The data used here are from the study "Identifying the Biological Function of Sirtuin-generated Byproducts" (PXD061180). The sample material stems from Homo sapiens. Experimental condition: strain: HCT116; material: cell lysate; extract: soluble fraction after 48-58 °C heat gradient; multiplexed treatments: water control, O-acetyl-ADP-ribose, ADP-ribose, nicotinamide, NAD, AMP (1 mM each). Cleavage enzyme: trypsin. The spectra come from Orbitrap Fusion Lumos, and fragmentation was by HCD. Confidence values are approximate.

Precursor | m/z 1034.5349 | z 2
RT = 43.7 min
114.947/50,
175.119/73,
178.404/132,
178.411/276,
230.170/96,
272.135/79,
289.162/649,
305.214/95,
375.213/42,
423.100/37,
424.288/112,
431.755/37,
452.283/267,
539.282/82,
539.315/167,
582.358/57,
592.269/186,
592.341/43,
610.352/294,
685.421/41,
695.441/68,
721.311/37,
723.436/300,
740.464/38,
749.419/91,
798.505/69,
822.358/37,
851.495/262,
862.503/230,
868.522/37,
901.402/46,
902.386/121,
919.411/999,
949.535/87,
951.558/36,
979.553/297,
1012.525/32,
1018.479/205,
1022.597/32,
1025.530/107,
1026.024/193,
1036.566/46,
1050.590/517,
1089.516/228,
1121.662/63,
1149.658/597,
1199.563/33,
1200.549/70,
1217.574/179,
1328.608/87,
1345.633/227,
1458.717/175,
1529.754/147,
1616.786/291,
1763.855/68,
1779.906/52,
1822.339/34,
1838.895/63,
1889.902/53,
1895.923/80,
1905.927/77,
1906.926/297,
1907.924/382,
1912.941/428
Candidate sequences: {"(tmtpro)-FSALQQAVPTESTDNR": "99%"}
Formula: C82[13C]7H143N23[15N]2O31
Theoretical neutral mass: 2067.0557 Da
Share of listed intensity explained: 72%
Backbone bonds with an ion: 13 of 15
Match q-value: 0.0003
From protein: Eukaryotic translation initiation factor 4 gamma 1 (EIF4G1, Q04637)
Location: 1123-1138
Taxon: Homo sapiens
Observed mass: 2067.055 Da
Residues whose order the peaks leave open: S12-D14
Peak assignments: 175.12 (y1), 289.16 (y2), 592.27 (y5), 721.31 (y6), 822.36 (y7), 919.41 (y8), 1018.48 (y9), 1089.52 (y10), 1217.57 (y11), 1345.63 (y12), 1458.72 (y13), 1529.75 (y14), 1616.79 (y15), 452.28 (b1), 539.32 (b2), 610.35 (b3), 723.44 (b4), 851.50 (b5), 979.55 (b6), 1050.59 (b7), 1149.66 (b8), 1779.91 (b14), 272.14 (y2-NH3), 901.40 (y8-H2O), 902.39 (y8-NH3), 1199.56 (y11-H2O), 1200.55 (y11-NH3), 1328.61 (y12-NH3), 592.34 (b3-H2O), 424.29 (a1), 582.36 (a3), 695.44 (a4), 951.56 (a6), 1022.60 (a7), 1121.66 (a8), 1025.53 (precursor-H2O(2+)), 1026.02 (precursor-NH3(2+)), 305.21 (intact tag)